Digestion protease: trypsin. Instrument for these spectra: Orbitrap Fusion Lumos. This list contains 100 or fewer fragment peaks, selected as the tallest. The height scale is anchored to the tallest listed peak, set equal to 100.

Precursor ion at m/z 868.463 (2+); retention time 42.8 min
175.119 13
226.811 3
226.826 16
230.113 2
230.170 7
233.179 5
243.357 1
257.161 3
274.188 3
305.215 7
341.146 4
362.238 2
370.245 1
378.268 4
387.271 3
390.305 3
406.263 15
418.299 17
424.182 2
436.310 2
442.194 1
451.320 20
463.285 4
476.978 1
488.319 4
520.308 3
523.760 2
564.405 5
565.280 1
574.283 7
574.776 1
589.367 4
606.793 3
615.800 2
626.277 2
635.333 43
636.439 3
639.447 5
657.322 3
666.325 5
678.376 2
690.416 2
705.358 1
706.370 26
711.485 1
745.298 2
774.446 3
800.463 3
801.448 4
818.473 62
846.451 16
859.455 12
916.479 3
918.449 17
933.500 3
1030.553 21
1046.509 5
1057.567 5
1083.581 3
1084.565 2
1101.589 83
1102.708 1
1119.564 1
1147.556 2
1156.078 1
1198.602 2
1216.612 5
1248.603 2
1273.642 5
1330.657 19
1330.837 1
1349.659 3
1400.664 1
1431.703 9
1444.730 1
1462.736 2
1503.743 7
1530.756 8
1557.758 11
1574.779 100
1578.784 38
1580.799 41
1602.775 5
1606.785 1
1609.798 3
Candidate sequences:
1. [TMTpro]-TGGDAPDQTTTIVR: almost certain, 99%
Molecular formula: C66[13C]7H123N19[15N]2O27
Theoretical neutral mass: 1734.9073 Da
Intensity explained: 52%
Neutral mass: 1734.911 Da
Marked peaks: [(1101.59, "y10+"), (818.47, "y7+"), (635.33, "b4+"), (706.37, "b5+"), (1030.55, "y9+"), (1330.66, "y13+"), (918.45, "b7+"), (406.26, "b1+"), (175.12, "y1+"), (859.46, "prec-H2O++"), (305.22, "intact tag"), (1046.51, "b8+"), (1273.64, "y12+"), (1216.61, "y11+"), (589.37, "y5+"), (341.15, "int. PDQ"), (378.27, "a1+"), (463.29, "b2+"), (801.45, "y7-NH3+"), (488.32, "y4+"), (933.50, "y8+"), (657.32, "y13-NH3++"), (1349.66, "b11+"), (387.27, "y3+"), (257.16, "y2-NH3+"), (800.46, "y7-H2O+"), (274.19, "y2+"), (1083.58, "y10-H2O+"), (916.48, "y8-NH3+"), (520.31, "b3+"), (678.38, "a5+"), (1147.56, "b9+"), (1462.74, "b12+"), (690.42, "y6+"), (1084.57, "y10-NH3+"), (230.11, "int. QT"), (1248.60, "b10+"), (1198.60, "y11-H2O+"), (1444.73, "b12-H2O+"), (1119.56, "a9+"), (442.19, "int. PDQT"), (370.25, "y3-NH3+")]